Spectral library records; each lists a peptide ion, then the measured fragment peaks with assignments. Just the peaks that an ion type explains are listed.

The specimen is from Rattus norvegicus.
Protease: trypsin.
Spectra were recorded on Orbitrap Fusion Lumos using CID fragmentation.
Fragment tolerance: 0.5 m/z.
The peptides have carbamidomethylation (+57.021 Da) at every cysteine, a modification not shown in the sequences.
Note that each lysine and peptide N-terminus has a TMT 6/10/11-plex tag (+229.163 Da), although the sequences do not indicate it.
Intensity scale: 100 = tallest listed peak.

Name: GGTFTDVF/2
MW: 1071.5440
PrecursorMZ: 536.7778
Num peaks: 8
166.09 11 y1
463.13 9 y4-H2O
527.72 100 prec-H2O 2+
592.28 12 b4
693.39 9 b5
808.38 73 b6
809.34 8 b6 iso1
907.43 83 b7
Assignment confidence: 99%

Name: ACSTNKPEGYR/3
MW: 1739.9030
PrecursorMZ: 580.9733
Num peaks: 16
175.11 7 y1
301.21 5 b1
395.15 36 y3
396.18 4 y3 iso1
461.13 4 b2
489.92 5 y6 2+
546.91 26 y7 2+
560.76 75 b6 2+
575.17 40 prec-H2O 3+
621.23 18 y5
622.30 5 y5 iso1
673.91 100 b8 2+
702.36 24 b9 2+
720.93 22 y10 2+
763.28 4 b5
783.67 51 b10 2+
Assignment confidence: 99%

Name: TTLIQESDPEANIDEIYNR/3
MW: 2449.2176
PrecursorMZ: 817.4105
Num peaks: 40
289.22 6 y2
452.21 45 y3
453.14 5 y3 iso1
458.42 16 b6 2+
545.35 15 b3
546.16 5 b3 iso1
565.31 16 y4
566.32 4 y4 iso1
658.45 50 b4
659.37 14 b4 iso1
667.57 100 y11 2+
694.25 10 y5
707.81 15 b11 2+
724.84 12 y12 2+
764.94 8 b12 2+
768.51 13 y13 2+ or b5-H2O
786.45 32 b5
787.44 13 b5 iso1
809.37 45 y6
810.29 14 y6 iso1
915.52 13 b6
916.53 6 b6 iso1
922.49 9 y7
923.37 4 y7 iso1
943.66 35 b15 2+
1000.04 32 b16 2+
1002.56 12 b7
1003.54 6 b7 iso1
1036.49 21 y8
1037.44 12 y8 iso1
1081.80 17 b17 2+
1099.60 7 b8-H2O
1107.58 10 y9
1117.60 91 b8
1118.62 35 b8 iso1
1333.67 23 y11
1334.65 14 y11 iso1
1343.64 6 b10
1414.80 5 b11
1415.77 4 b11 iso1
Assignment confidence: 99%